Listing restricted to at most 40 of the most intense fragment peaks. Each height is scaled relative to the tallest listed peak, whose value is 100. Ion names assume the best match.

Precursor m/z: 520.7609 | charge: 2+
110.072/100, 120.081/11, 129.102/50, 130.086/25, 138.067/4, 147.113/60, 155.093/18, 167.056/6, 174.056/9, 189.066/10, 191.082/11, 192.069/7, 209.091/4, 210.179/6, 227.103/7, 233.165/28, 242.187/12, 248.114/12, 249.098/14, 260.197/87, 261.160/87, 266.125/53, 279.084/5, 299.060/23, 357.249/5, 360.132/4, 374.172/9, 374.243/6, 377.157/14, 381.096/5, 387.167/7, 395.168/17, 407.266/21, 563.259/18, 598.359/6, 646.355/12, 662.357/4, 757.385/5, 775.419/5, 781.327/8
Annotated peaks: {"y1": 147.113, "y2": 260.197, "y5": 646.355, "b2": 266.125, "b3": 395.168, "b5": 563.259, "b6": 781.327, "y1-H2O": 129.102, "y1-NH3": 130.086, "y2-H2O": 242.187, "y6-H2O": 757.385, "b2-H2O": 248.114, "b2-NH3": 249.098, "b3-H2O": 377.157, "int(EP-H2O)": 209.091, "int(EP)": 227.103, "int(PAW[Dioxidation])": 387.167, "imm(H)": 110.072}
Candidate sequences:
1. HQEPAW[Dioxidation]LK (prob. 0.90)
Mods: dioxidation on W6
Chemical formula: C47H69N13O14
Error: -1.4 ppm
Bonds covered: 5 of 7
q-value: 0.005
Species: Bacillus subtilis
Observed mass: 1039.507 Da
Order taken from the database: H1-Q2, P4-A5

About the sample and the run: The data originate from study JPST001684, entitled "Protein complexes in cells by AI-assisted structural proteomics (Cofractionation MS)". The sample analysed here came from Bacillus subtilis subsp. subtilis str. 168. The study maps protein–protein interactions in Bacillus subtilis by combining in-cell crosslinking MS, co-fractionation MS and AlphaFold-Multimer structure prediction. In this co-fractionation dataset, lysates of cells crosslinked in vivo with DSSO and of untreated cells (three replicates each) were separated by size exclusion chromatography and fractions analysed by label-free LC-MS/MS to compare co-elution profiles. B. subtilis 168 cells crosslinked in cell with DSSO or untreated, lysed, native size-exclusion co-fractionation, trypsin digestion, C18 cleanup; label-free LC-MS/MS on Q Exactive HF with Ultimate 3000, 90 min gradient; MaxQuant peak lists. Sample details: strain: 168. Cleavage enzyme: trypsin.